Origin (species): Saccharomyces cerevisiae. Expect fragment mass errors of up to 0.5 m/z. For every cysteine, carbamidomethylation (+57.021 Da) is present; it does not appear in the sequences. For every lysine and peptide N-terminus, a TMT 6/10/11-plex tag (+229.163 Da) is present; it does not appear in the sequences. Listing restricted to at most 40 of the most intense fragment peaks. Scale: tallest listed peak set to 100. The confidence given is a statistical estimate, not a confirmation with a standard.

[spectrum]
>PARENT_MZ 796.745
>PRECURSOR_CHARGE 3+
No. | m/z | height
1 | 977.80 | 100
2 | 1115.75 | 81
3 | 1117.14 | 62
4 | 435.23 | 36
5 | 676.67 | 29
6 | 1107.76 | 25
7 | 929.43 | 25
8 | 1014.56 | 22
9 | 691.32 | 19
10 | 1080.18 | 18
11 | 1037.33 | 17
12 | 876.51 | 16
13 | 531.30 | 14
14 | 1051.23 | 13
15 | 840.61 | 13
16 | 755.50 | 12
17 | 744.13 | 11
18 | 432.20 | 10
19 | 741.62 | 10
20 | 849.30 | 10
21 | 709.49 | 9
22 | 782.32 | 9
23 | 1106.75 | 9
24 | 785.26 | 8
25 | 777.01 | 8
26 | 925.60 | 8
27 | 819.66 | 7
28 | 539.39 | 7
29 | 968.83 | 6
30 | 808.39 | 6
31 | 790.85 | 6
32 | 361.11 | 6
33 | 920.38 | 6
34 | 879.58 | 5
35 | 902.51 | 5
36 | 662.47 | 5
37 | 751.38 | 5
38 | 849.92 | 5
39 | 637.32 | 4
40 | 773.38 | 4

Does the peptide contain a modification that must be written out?
No modifications to list.

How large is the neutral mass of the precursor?
That works out to 2387.213 Da: (m/z − 1.00728) × 3.

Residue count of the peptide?
The peptide has 16 residues.

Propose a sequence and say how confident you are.
1. MAVCPNYSKQNSDFLR, high, 99%

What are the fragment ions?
{"435.23": "y3", "637.32": "y5", "751.38": "y6", "879.58": "y7", "662.47": "y9^2+", "744.13": "y10^2+", "849.30": "y12^2+", "929.43": "y13^2+", "1014.56": "y15^2+", "676.67": "y15^3+", "361.11": "b1", "432.20": "b2", "531.30": "b3", "691.32": "b4", "902.51": "b6", "755.50": "b9^2+", "819.66": "b10^2+", "876.51": "b11^2+", "977.80": "b13^2+", "1051.23": "b14^2+", "1107.76": "b15^2+", "840.61": "y12-H2O^2+", "790.85": "precursor-H2O^3+"}

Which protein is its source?
Aromatic amino acid aminotransferase 2 (ARO9, P38840), residues 466 to 481.

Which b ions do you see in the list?
b1, b2, b3, b4, b6, b9, b10, b11, b13, b14 and b15.

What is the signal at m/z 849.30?
At m/z 849.30 the ion is y12^2+, which denotes the last 12 residues (PNYSKQNSDFLR), charge 2+.